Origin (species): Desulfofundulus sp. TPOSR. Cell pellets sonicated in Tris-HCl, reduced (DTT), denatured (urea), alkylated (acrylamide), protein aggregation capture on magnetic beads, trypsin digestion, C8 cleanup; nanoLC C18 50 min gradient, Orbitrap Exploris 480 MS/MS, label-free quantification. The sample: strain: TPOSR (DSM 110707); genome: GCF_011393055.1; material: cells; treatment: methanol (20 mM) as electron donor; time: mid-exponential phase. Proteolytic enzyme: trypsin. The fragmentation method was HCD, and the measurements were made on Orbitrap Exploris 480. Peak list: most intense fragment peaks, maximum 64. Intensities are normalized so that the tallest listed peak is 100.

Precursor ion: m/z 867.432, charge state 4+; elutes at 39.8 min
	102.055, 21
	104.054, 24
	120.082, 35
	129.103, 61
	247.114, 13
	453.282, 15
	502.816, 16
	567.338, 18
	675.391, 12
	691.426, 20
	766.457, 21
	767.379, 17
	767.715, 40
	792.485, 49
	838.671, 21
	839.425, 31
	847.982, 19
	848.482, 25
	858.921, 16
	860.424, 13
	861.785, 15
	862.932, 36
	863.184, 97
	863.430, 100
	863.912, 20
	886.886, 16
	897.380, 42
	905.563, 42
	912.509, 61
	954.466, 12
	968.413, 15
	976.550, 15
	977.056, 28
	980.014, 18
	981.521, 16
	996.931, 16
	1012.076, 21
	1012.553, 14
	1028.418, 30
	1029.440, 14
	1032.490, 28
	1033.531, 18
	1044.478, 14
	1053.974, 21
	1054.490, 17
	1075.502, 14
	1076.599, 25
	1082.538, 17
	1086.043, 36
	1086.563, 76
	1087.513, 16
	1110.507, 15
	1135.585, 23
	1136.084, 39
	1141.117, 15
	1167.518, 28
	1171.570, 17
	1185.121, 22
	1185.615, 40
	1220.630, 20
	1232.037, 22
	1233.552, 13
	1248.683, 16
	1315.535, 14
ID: DTDRDFFMSAEEAKEYGIIDEVLTYRKPK
Match probability: 0.99
Modifications: none
Formula: C154H236N38O51S
Intensity explained: 61%
Protein match: ATP-dependent Clp protease proteolytic subunit (clpP, A0A1M6IYQ1)
Neutral mass: 3465.699 Da
Peak assignments: {"parent-17^4 isotope": 863.430, "parent-17^4": 863.184, "y1-18": 129.103, "y15^2": 912.509, "y6": 792.485, "y7": 905.563, "b7": 897.380, "parent-18^4": 862.932, "imm. F": 120.082, "b8": 1028.418, "y16^2 isotope": 977.056, "b20^2": 1167.518, "b26^3": 1032.490, "y14^2 isotope": 848.482, "y18^2": 1076.599, "imm. M": 104.054, "b21^2": 1232.037, "imm. E": 102.055, "y13^2": 766.457, "y17^2": 1012.076, "y28^4": 838.671, "y5": 691.426, "y14^2": 847.982, "y9^2": 567.338, "y8^2": 502.816, "b17^2": 996.931, "y10": 1248.683, "b15^2": 886.886, "y19^2": 1141.117, "b16^2": 968.413, "y7^2": 453.282, "y16^2": 976.550, "b18-18^2": 1044.478, "b11": 1315.535}